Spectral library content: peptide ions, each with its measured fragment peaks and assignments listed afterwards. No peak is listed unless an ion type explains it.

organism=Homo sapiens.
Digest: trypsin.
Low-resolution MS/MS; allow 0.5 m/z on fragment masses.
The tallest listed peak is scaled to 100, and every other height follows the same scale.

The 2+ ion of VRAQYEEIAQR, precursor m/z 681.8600
* [175.06,100] y1
* [239.09,84] b2-NH3
* [256.13,27] b2
* [286.11,27] y2-NH3
* [310.12,18] b3-NH3
* [357.10,26] y3-NH3
* [374.16,20] y3
* [438.24,17] b4-NH3
* [487.24,51] y4
* [616.33,32] y5
* [618.16,21] b5
* [673.26,45] precursor-H2O(2+)
* [745.24,27] y6
* [876.34,57] b7
* [877.29,25] b7 13C
* [908.39,34] y7
* [989.39,34] b8
* [990.37,18] b8 13C
* [1036.38,17] y8
* [1060.40,28] b9
* [1107.44,51] y9
* [1108.42,31] y9 13C
* [1188.54,25] b10
Confidence: 99%